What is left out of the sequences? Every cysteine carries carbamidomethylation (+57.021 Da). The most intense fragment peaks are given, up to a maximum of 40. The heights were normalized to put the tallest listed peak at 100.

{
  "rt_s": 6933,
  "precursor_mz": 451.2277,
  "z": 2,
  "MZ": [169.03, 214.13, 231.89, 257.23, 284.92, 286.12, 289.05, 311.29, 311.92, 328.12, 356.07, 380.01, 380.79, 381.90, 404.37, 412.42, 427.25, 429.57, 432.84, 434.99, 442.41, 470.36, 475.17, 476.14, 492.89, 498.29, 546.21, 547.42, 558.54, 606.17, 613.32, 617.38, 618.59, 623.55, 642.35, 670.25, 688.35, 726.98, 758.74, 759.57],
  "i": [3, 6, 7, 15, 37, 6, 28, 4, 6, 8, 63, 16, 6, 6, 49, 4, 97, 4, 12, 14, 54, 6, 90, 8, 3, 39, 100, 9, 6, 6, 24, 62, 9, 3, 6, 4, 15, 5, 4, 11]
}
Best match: AAAAAAADGGR
Reliability: secure, 99%
Chemical formula: C35H60N14O14
Calculated mass: 900.4413 Da
Error: -0.5 ppm
Matched intensity: 83%
Bond coverage: 7 of 10
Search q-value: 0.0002
Peak assignments: 257.23 (a4) | 284.92 (b4) | 289.05 (y3) | 328.12 (a5) | 356.07 (b5) | 404.37 (y4) | 427.25 (b6) | 442.41 (p-18(2+)) | 470.36 (a7) | 475.17 (y5) | 476.14 (y5+i) | 498.29 (b7) | 546.21 (y6) | 613.32 (b8) | 617.38 (y7) | 642.35 (a9) | 688.35 (y8) | 759.57 (y9)

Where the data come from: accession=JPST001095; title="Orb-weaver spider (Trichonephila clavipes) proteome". The sample under study is from Trichonephila clavipes. Sample conditions: material: dragline silk. Peptides were generated by digestion with trypsin. The measurements were made on LTQ Orbitrap. Fragment masses are of low resolution, good to about 0.5 m/z.